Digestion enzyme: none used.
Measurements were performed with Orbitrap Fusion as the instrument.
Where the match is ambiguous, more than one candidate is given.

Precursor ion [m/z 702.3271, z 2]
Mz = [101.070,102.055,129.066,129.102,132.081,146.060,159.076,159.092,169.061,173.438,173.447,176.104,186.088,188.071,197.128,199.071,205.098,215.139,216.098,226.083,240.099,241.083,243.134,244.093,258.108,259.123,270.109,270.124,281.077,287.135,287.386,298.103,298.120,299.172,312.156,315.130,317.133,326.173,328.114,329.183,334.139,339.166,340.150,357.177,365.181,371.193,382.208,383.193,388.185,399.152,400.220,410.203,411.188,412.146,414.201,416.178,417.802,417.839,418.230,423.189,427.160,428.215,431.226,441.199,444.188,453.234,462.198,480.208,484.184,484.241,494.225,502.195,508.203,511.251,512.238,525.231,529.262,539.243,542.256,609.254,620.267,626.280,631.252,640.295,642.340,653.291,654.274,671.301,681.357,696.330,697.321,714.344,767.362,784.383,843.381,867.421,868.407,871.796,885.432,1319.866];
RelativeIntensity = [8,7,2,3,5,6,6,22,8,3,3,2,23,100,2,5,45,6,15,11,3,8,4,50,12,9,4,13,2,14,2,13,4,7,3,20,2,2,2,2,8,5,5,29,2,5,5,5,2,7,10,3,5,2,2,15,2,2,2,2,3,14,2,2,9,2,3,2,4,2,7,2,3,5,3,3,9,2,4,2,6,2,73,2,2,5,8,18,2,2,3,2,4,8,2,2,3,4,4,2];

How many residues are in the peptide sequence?
12 residues.

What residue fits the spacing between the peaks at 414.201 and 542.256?
Gap: 128.055 | Match: glutamine (Q) | Residue mass: 128.059

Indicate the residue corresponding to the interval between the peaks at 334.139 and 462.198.
Gap of 128.059 observed, consistent with residue mass 128.059 for glutamine (Q).

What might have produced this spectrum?
NEIGQELTGQEW [99%]

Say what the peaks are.
101.070  imm. Q
102.055  imm. E
159.092  imm. W
205.098  y1
216.098  a2
226.083  b2-H2O
244.093  b2
287.135  internal-TGQ
299.172  internal-IGQ
315.130  internal-GQE
329.183  a3
334.139  y2
339.166  b3-H2O
340.150  b3-NH3
357.177  b3
371.193  internal-QEL
400.220  internal-LTGQ
414.201  b4
416.178  internal-TGQE
428.215  internal-EIGQ
444.188  y3-H2O
462.198  y3
502.195  y4-NH3
525.231  b5-NH3
542.256  b5
620.267  y5
653.291  b6-H2O
654.274  b6-NH3
671.301  b6
767.362  b7-NH3
784.383  b7
867.421  b8-H2O
868.407  b8-NH3
885.432  b8